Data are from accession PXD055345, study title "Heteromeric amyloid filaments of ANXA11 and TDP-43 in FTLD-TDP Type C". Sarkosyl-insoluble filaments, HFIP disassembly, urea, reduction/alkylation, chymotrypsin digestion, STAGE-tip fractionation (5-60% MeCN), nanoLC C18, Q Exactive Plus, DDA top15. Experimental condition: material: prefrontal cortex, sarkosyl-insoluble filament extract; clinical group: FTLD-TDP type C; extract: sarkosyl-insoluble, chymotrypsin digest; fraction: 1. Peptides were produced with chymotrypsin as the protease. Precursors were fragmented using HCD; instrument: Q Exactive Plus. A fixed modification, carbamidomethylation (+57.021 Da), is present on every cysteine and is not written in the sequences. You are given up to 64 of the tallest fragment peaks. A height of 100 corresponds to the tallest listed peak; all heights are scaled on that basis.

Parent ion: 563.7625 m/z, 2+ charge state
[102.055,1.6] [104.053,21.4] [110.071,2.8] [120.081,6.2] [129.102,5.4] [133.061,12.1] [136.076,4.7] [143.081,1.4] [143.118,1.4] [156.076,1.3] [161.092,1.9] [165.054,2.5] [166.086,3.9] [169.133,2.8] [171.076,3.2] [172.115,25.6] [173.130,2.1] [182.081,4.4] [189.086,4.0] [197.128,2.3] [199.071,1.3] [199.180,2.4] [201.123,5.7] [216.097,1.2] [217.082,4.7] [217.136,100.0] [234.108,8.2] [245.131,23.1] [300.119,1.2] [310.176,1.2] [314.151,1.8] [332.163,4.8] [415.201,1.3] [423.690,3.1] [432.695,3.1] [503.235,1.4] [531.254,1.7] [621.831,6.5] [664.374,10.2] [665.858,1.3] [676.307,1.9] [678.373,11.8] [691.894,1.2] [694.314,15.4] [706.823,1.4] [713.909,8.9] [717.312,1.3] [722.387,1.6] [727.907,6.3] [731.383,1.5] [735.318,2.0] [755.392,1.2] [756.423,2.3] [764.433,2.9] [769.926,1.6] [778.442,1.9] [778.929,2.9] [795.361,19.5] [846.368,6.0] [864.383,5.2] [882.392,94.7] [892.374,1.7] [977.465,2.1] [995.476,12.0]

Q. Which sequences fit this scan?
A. MLSTEGREGF
Assignment confidence: high

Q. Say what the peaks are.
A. {"a2": 217.14, "y8": 882.39, "b2": 245.13, "imm M": 104.05, "y7": 795.36, "y6": 694.31, "y9": 995.48, "imm F": 120.08, "int LS": 201.12, "y8-H2O": 864.38, "b3": 332.16, "int ST": 189.09, "y1": 166.09, "int ST-H2O": 171.08, "y8-H2O^2": 432.70, "y9-H2O": 977.47, "y6-H2O": 676.31, "int ST-CO": 161.09, "b3-H2O": 314.15, "imm E": 102.06, "b4-H2O": 415.20}

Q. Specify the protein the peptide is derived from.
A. Heterogeneous nuclear ribonucleoprotein H2 (HNRNPH2, P55795), residues 2 to 11.

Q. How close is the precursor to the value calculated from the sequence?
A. The theoretical value, m/z 563.7635, yields a relative error of -1.8 ppm.